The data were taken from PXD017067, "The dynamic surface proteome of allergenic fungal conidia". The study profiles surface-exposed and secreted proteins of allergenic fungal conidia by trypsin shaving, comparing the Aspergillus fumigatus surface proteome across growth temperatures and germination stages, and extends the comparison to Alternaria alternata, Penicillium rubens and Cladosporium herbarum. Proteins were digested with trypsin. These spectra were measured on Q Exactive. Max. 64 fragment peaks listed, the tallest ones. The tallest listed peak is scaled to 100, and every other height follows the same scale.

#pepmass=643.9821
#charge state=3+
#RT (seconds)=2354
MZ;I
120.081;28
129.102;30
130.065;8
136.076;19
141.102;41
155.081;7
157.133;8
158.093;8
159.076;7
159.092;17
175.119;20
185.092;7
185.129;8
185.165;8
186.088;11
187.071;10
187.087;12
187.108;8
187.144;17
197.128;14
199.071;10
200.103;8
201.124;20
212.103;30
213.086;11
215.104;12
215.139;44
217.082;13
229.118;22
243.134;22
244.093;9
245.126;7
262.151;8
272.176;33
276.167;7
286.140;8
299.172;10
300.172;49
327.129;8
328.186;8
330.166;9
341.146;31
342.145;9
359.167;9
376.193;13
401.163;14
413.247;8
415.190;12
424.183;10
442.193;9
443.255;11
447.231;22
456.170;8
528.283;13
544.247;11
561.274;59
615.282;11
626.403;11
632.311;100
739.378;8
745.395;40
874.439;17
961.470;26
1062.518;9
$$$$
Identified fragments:
- y1 +R, 175.119
- y2 +S, 262.151
- y3 +N, 376.193
- y4 +A, 447.231
- y5 +N, 561.274
- y6 +A, 632.311
- y7 +I, 745.395
- y8 +E, 874.439
- y9 +S, 961.470
- y10 +T, 1062.518
- b2 +IW, 300.172
- b4 +LD, 528.283
- b6 +PN, 739.378
- y1-NH3, 158.093
- y2-NH3, 245.126
- y3-NH3, 359.167
- y5-NH3, 544.247
- y6-NH3, 615.282
- a2, 272.176
- int(IA-CO), 157.133
- int(DP-CO), 185.092
- int(IA), 185.129
- int(AN), 186.088
- int(SE-H2O), 199.071
- int(LD-CO), 201.124
- int(PN), 212.103
- int(DP), 213.086
- int(EI-CO), 215.139
- int(SE), 217.082
- int(LD), 229.118
- int(EI), 243.134
- int(NE), 244.093
- int(IAN), 299.172
- int(DPN), 327.129
- int(SEI), 330.166
- int(PNE), 341.146
- int(PNET), 442.193
- int(DPNE), 456.170
- immonium W, 159.092
Proposed peptides:
  IWLDPNETSEIANANSR, high, 99%
Mods: none
Chemical formula: C82H128N24O30
Calculated mass: 1928.9228 Da
Intensity explained: 70%
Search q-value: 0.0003
Residues the ladder does not order: I1-W2, L3-D4, P5-N6